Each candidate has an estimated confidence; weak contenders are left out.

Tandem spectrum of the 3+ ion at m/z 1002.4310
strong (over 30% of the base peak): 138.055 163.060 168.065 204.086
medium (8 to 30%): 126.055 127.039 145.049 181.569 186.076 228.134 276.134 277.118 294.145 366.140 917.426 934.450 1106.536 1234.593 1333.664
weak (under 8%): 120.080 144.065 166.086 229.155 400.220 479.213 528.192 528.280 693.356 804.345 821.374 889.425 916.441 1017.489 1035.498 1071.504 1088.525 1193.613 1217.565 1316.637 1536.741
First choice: no confident match
Neutral mass: 3004.271 Da

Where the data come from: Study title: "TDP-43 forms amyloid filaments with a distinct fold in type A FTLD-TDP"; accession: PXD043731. In terms of species, the sample is from Homo sapiens. Peptides were generated by digestion with chymotrypsin. Recorded with HCD fragmentation (instrument: Orbitrap Eclipse).